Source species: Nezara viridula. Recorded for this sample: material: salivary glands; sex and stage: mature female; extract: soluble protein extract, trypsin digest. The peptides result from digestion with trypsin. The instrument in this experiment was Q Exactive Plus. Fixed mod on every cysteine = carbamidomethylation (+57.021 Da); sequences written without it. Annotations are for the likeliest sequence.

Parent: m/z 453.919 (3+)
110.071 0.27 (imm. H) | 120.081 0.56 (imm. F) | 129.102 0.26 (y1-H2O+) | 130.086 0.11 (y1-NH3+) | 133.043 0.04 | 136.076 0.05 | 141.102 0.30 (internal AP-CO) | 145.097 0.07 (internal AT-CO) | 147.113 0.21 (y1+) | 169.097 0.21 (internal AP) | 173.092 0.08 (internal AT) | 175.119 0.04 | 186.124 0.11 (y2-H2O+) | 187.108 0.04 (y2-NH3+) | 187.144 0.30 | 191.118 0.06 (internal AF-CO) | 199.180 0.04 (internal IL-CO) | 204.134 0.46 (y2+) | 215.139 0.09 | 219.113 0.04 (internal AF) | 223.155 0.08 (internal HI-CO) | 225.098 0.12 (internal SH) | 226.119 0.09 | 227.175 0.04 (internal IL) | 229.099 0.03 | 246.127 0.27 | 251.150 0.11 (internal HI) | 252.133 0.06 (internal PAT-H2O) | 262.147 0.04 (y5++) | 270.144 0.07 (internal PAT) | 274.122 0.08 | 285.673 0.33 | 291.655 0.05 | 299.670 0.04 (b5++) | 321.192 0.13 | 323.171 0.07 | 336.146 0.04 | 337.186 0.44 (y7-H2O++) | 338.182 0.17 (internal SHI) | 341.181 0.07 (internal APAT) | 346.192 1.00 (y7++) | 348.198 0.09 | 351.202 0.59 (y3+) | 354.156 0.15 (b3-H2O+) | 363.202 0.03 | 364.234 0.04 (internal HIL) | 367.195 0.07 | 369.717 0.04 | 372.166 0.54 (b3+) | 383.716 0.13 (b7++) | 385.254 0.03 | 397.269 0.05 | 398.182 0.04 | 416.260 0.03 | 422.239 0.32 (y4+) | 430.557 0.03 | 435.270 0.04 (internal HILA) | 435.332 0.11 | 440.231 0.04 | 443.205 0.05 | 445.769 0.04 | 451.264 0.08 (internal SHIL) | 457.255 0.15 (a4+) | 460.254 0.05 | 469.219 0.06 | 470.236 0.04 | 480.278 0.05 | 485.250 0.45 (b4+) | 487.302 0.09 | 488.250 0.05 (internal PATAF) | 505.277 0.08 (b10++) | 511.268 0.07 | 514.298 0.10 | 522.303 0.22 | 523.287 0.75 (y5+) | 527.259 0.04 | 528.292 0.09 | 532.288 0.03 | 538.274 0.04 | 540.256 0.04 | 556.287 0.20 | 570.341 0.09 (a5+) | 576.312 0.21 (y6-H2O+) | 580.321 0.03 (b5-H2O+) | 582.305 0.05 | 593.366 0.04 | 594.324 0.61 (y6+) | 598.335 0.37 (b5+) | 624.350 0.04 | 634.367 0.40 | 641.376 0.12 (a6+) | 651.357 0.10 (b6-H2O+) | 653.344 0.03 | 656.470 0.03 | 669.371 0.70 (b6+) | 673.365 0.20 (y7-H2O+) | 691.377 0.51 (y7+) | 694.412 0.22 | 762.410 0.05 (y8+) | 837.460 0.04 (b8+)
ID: FSHILAPATAFGK 99%
Modifications: none; Backbone bonds with an ion: 10 of 12; Neutral mass: 1358.735 Da; Order taken from the database: F1-H3